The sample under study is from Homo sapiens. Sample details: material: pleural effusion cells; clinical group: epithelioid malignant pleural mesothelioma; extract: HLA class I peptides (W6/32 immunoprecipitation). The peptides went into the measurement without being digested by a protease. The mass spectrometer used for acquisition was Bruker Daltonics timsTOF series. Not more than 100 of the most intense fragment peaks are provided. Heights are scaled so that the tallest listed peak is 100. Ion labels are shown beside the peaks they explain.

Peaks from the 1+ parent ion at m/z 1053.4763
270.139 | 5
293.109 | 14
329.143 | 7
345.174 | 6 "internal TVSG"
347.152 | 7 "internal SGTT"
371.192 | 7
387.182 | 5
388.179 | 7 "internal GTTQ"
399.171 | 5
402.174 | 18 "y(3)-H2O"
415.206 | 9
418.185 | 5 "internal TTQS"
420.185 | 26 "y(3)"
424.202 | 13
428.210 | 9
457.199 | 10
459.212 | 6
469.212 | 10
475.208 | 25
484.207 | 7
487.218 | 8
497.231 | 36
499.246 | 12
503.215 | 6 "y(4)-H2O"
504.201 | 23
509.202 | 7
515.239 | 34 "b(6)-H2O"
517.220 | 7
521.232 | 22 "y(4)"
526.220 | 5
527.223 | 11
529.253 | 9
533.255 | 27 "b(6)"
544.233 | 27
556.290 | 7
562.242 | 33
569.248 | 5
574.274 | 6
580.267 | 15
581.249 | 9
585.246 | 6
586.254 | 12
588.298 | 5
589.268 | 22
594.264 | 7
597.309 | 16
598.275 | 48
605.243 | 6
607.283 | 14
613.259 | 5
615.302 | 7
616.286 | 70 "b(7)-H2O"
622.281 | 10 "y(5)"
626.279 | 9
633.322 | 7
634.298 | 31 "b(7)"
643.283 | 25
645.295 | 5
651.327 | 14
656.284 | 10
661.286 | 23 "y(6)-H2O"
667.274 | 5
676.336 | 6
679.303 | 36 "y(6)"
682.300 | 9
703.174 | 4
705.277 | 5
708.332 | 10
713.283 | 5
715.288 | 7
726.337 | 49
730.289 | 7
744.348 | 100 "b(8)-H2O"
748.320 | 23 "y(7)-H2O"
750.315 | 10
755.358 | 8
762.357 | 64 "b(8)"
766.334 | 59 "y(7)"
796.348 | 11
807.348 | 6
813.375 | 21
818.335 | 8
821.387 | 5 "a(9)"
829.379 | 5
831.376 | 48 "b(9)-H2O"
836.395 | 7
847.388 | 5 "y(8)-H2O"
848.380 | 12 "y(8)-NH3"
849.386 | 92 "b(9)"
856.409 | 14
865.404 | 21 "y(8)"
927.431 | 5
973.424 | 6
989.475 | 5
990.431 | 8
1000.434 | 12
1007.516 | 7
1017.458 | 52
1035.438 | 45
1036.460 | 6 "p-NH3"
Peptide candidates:
1. STVSGTTQSW (confident)
Formula: C44H68N12O18 | Share of listed intensity explained: 46% | Bonds covered: 8 of 9 | Protein match: E3 ubiquitin-protein ligase HECTD1 (HECTD1, Q9ULT8) | Organism: Homo sapiens | Measured neutral mass: 1052.469 Da | Order not shown by the fragments: S1-T2